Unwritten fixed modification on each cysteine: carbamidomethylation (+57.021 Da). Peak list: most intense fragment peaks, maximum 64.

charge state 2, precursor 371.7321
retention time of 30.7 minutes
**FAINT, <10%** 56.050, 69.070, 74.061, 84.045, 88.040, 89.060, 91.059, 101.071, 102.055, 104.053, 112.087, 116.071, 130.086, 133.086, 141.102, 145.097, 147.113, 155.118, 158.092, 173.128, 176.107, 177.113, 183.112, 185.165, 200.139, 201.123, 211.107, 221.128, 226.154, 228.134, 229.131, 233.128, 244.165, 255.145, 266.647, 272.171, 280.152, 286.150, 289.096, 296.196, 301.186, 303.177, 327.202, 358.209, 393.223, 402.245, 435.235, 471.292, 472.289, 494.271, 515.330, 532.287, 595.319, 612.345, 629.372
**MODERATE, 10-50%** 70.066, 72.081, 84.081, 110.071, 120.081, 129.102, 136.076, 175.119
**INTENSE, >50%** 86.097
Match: VGALVQR - 90%
Modified residues: none
Molecular formula: C32H59N11O9
Monoisotopic mass: 741.4497 Da
Matched intensity: 42%
Cleavages seen: 4 of 6
Cleavage: one end was not made by the enzyme
Residues the ladder does not order: V1-A3
Ions assigned: 72.081 is imm V, 84.045 is imm Q-NH3, 86.097 is imm L/I, 101.071 is imm Q, 112.087 is imm R-NH3, 129.102 is a_2, 158.092 is y_1-NH3, 175.119 is y_1, 200.139 is a_3, 228.134 is b_3, 286.150 is y_2-NH3, 303.177 is y_2, 402.245 is y_3, 515.330 is y_4

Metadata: The sample under study is from Ovis aries. Conditions of this sample: strain: hair sheep. Digestion enzyme: trypsin. The peptides were measured on Q Exactive Plus.